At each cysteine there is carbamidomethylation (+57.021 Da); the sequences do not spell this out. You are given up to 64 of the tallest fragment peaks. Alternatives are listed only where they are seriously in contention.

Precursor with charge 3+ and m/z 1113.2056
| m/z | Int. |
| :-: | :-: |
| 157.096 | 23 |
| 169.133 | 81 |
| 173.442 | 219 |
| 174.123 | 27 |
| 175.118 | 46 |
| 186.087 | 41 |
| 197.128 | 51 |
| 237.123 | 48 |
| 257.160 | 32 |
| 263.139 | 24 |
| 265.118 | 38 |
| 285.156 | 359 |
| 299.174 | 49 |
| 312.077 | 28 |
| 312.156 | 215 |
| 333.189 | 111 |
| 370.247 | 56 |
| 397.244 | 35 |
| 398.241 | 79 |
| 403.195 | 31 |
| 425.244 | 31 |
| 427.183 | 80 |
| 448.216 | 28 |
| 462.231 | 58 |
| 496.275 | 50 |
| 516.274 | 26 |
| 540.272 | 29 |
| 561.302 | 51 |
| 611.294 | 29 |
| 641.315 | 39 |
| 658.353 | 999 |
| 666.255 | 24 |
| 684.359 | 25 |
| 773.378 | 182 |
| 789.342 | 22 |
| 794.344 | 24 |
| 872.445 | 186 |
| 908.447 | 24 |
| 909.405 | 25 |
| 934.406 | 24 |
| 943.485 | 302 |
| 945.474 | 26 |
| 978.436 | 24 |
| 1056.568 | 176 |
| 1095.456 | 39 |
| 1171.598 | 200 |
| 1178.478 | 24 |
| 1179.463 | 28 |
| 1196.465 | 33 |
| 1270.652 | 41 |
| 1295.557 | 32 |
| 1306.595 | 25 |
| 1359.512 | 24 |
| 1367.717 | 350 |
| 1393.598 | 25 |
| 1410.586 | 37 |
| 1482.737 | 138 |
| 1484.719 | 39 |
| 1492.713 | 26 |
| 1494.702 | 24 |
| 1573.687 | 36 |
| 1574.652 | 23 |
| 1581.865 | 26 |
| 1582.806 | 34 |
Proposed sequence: VGQIYN[Deamidated]EEEKDSVTYVDPVDIAVDPVEGTR
Estimated confidence: 0.90
PTMs: deamidation on N6
Elemental formula: C145H225N35O55
Calculated mass: 3336.5885 Da
Matched intensity: 79%
Protein: Fructose-1,6-bisphosphatase (glpX, D5RCD7)
Organism: Fusobacterium nucleatum
Stretches of unproven order: V1-G2, N6-E8, E9-D11, V13-V16, P25-V26, G28-T29
Ions assigned: 157.096 = b2, 169.133 = internal PV-CO, 175.118 = y1, 186.087 = internal GQ, 197.128 = internal PV, 237.123 = internal TY-CO, 257.160 = a3, 263.139 = internal YV, 265.118 = internal TY, 285.156 = b3, 312.156 = internal VDP, 333.189 = y3, 370.247 = a4, 398.241 = b4, 427.183 = internal DPVD, 462.231 = y4, 496.275 = internal PVDIA, 561.302 = b5, 641.315 = y6-NH3, 658.353 = y6, 684.359 = y13++, 773.378 = y7, 872.445 = y8, 934.406 = b8, 943.485 = y9, 1056.568 = y10, 1171.598 = y11, 1270.652 = y12, 1306.595 = b11, 1367.717 = y13, 1393.598 = b12, 1482.737 = y14, 1494.702 = b27-NH3++

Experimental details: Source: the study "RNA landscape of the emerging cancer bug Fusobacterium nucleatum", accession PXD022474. The specimen is from Fusobacterium nucleatum subsp. nucleatum ATCC 23726. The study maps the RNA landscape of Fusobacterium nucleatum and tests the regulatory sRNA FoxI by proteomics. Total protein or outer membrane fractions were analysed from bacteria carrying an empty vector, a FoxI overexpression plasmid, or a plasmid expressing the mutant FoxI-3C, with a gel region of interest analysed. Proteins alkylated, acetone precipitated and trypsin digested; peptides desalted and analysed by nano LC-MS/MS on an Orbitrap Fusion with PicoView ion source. The sample: strain: ATCC 23726. Enzyme used for proteolysis: trypsin. Setup: Orbitrap Fusion, HCD.